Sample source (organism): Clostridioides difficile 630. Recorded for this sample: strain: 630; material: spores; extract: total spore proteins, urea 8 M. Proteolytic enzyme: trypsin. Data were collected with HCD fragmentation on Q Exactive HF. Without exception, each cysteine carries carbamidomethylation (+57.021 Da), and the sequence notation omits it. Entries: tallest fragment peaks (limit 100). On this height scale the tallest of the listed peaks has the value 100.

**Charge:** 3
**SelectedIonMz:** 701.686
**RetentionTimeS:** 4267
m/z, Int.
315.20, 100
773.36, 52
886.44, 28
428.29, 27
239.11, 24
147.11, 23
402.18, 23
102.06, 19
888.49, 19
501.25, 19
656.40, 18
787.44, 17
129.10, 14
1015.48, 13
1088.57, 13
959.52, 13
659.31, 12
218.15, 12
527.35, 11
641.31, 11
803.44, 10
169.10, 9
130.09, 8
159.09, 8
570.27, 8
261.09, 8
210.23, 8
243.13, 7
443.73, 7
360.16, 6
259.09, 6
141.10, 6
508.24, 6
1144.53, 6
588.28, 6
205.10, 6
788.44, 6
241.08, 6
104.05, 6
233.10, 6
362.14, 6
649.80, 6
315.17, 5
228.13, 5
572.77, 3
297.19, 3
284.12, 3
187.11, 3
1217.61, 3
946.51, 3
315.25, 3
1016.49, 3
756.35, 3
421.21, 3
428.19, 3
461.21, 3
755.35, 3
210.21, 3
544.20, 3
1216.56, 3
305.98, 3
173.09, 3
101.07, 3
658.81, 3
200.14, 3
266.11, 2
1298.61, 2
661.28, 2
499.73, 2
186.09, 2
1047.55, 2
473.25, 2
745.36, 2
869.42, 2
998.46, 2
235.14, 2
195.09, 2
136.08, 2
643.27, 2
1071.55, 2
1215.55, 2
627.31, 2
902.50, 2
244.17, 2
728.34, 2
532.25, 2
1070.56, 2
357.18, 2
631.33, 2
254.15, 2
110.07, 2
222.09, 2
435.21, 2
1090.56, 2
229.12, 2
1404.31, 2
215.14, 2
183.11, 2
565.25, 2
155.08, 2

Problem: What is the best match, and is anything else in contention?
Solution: THYVSANLEEATMEVLPAK
Probability correct: 99%

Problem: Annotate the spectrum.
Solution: 315.20 [y3]; 773.36 [b7]; 886.44 [b8]; 428.29 [y4]; 239.11 [b2]; 147.11 [y1]; 402.18 [b3]; 102.06 [imm(E)]; 888.49 [y8]; 501.25 [b4]; 656.40 [y6]; 787.44 [y7]; 129.10 [y1-H2O]; 1015.48 [b9]; 1088.57 [y10]; 959.52 [y9]; 659.31 [b6]; 218.15 [y2]; 527.35 [y5]; 641.31 [b6-H2O]; 169.10 [internal PA]; 130.09 [y1-NH3]; 570.27 [b5-H2O]; 261.09 [internal ME]; 243.13 [internal LE]; 443.73 [b8++]; 360.16 [internal MEV]; 259.09 [internal EE]; 141.10 [internal PA-CO]; 508.24 [b9++]; 1144.53 [b10]; 588.28 [b5]; 205.10 [internal TM-CO]; 241.08 [internal EE-H2O]; 104.05 [imm(M)]; 233.10 [internal TM]; 362.14 [internal TME]; 649.80 [b12-H2O++]; 228.13 [internal NL]; 572.77 [b10++]; 297.19 [y3-H2O]; 187.11 [internal VS]; 1217.61 [y11]; 421.21 [internal YVSA]; 461.21 [internal TMEV]; 755.35 [b7-H2O]; 1216.56 [b11 M+1]; 173.09 [internal AT]; 658.81 [b12++]; 200.14 [y2-H2O]; 1298.61 [b12-H2O]; 499.73 [b9-NH3++]; 186.09 [internal AN]; 473.25 [a4]; 745.36 [a7]; 869.42 [b8-NH3]; 998.46 [b9-NH3]; 136.08 [imm(Y)]; 1071.55 [y10-NH3]; 1215.55 [b11]; 1070.56 [y10-H2O]; 110.07 [imm(H)]; 435.21 [b8-NH3++]; 229.12 [internal EV]; 215.14 [internal LE-CO]; 155.08 [internal AT-H2O]

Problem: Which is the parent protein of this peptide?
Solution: phosphoribosylaminoimidazolesuccinocarboxamide synthase (CD630_04890, Q188T0), residues 71 to 89.